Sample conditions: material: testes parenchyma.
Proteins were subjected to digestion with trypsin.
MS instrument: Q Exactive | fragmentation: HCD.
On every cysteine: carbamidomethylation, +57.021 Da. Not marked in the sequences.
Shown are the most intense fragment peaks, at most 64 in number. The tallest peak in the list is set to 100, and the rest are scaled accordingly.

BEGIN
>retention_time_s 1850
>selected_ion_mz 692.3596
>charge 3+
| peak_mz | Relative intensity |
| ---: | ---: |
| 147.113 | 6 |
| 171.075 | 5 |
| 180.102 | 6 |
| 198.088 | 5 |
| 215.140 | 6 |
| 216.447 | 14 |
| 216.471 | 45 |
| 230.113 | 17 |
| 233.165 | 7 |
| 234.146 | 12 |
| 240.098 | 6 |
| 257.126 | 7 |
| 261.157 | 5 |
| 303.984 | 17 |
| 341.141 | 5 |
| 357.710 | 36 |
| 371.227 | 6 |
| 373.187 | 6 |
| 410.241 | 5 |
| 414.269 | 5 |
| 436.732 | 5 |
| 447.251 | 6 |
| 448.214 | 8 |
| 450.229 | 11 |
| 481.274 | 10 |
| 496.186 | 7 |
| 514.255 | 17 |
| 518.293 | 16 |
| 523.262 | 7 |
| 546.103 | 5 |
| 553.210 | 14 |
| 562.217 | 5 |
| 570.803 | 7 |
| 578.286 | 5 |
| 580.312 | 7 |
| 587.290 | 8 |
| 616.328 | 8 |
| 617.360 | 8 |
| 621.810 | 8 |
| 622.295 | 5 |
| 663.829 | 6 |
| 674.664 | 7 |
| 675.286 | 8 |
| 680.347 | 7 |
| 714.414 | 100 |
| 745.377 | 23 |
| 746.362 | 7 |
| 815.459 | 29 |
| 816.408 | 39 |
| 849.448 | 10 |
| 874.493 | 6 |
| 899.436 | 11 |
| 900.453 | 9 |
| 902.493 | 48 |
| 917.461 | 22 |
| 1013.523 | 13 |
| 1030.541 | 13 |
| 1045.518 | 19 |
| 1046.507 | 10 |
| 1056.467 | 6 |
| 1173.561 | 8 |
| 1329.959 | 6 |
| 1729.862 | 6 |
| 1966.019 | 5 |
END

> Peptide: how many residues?
20 amino acid residues.

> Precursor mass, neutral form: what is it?
Using (m/z − 1.00728) × 3, the mass is 2074.057 Da.

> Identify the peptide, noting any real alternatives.
- KLESSAEATQQSTPVANVSK, 0.99

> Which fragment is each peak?
147.113 y(1); 230.113 TQ internal; 234.146 y(2); 257.126 QQ internal; 357.710 y(7)++; 371.227 b(3); 373.187 b(7)++; 447.251 y(4); 450.229 b(9)-H2O++; 481.274 PVANV internal; 514.255 b(10)-H2O++; 518.293 y(5); 523.262 b(10)++; 570.803 y(11)-H2O++; 578.286 b(11)-H2O++; 587.290 b(11)++; 616.328 b(6); 617.360 y(6); 621.810 b(12)-H2O++; 622.295 b(12)-NH3++; 714.414 y(7); 745.377 b(7); 815.459 y(8); 816.408 b(8); 899.436 b(9)-H2O; 902.493 y(9); 917.461 b(9); 1013.523 y(10)-NH3; 1030.541 y(10); 1045.518 b(10); 1173.561 b(11)

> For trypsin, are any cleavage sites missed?
1 missed: after K1.

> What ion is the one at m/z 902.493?
At m/z 902.493: y(9), corresponding to the last 9 residues (STPVANVSK), charge 1+.